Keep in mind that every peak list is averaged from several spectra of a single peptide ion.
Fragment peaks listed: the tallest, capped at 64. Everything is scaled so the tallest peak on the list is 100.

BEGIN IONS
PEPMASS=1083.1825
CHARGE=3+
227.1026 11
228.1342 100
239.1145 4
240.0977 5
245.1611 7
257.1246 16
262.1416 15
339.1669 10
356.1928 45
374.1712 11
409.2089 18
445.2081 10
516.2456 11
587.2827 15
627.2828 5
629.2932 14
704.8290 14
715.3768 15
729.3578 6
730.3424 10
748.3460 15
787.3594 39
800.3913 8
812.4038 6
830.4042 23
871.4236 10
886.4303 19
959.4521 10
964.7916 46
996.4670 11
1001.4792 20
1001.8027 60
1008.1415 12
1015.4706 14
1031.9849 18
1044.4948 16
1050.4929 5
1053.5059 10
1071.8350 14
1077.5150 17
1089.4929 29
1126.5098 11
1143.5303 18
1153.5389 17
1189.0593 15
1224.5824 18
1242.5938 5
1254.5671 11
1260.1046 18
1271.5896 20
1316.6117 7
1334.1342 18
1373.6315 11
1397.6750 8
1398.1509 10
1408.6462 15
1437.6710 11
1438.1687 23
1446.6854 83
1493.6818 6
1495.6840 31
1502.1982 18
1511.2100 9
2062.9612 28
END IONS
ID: VQQPEFAAAKDGYTFVSHQQEVGTGYFDK (prob. 0.99)
PTMs: none
Chemical formula: C147H211N37O47
Monoisotopic mass: 3246.5258 Da
Matched intensity: 76%
Bond coverage: 20 of 28
Organism: Escherichia coli
Marked peaks: {"int PE": 227.1026, "b2": 228.1342, "int QQ": 257.1246, "y2": 262.1416, "b3-NH3": 339.1669, "b3": 356.1928, "int PEF": 374.1712, "y3": 409.2089, "int PEFA": 445.2081, "int PEFAA": 516.2456, "int PEFAAA": 587.2827, "y5": 629.2932, "y12++": 704.8290, "b6": 729.3578, "y6": 730.3424, "y13++": 748.3460, "y7": 787.3594, "b7": 800.3913, "b8": 871.4236, "y8": 886.4303, "y26+++": 964.7916, "y9": 1015.4706, "y18++": 1031.9849, "b19-NH3++": 1044.4948, "precursor-NH3+++": 1077.5150, "y19++": 1089.4929, "y10-NH3": 1126.5098, "y10": 1143.5303, "y20++": 1153.5389, "y21++": 1189.0593, "y22++": 1224.5824, "y11-NH3": 1254.5671, "y23++": 1260.1046, "y11": 1271.5896, "y25++": 1398.1509, "y12": 1408.6462, "y26-H2O++": 1437.6710, "y26-NH3++": 1438.1687, "y26++": 1446.6854, "y13": 1495.6840, "y27-NH3++": 1502.1982, "y18": 2062.9612}

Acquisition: Organism of origin: Escherichia coli. Fragmentation | HCD.